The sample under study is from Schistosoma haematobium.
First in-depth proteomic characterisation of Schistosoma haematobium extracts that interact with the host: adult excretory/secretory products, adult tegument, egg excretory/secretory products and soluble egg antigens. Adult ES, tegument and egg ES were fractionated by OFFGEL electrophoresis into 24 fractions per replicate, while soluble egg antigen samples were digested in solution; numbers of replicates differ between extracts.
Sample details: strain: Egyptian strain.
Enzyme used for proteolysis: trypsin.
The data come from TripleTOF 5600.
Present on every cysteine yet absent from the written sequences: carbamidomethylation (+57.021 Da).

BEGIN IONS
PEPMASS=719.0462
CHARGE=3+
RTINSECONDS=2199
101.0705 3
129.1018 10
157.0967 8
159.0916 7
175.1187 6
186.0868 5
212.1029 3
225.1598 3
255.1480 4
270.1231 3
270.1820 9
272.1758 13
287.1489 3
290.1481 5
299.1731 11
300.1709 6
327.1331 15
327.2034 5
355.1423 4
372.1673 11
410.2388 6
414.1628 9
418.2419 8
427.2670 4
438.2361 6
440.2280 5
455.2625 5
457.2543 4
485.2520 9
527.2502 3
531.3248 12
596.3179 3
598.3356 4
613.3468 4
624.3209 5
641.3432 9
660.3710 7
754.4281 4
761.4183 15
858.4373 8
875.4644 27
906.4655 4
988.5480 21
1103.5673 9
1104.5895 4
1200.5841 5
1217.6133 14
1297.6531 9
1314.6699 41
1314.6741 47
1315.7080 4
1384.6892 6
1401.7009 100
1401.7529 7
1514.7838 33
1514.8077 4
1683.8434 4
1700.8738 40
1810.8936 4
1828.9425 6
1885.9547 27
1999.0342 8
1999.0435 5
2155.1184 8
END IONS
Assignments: 175.1187 = y1 +R | 290.1481 = y2 +D | 418.2419 = y3 +K | 531.3248 = y4 +I | 660.3710 = y5 +E | 761.4183 = y6 +T | 875.4644 = y7 +N | 438.2361 = y7^2 | 988.5480 = y8 +L | 1103.5673 = y9 +D | 1217.6133 = y10 +N | 1314.6699 = y11 +P | 1401.7009 = y12 +S | 1514.7838 = y13 +I | 1700.8738 = y14 +W | 1828.9425 = y15 +Q | 1885.9547 = y16 +G | 1999.0342 = y17 +L | 157.0967 = b2 +GV | 270.1820 = b3 +L | 327.2034 = b4 +G | 455.2625 = b5 +Q | 641.3432 = b6 +W | 754.4281 = b7 +I | 858.4373 = y7-17 | 1200.5841 = y10-17 | 1297.6531 = y11-17 | 1384.6892 = y12-17 | 1683.8434 = y14-17 | 1810.8936 = y15-18 | 906.4655 = y15-17^2 | 624.3209 = b6-17 | 129.1018 = a2 | 427.2670 = a5 | 613.3468 = a6 | 2155.1184 = precursor | 186.0868 = int. GQ | 212.1029 = int. PN | 272.1758 = int. WI-28 | 299.1731 = int. LGQ | 300.1709 = int. WI | 327.1331 = int. PND | 372.1673 = int. GQW | 414.1628 = int. SPND | 485.2520 = int. LGQW | 101.0705 = Imm-Q | 159.0916 = Imm-W
Rank 1: GVLGQWISPNDLNTEIKDR
Estimated probability: 0.99
Modifications: none; Chemical formula: C94H151N27O31; Precursor mass error: +4.6 ppm; Intensity explained: 84%; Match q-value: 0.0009; Protein's organism: Schistosoma haematobium; Neutral mass: 2154.117 Da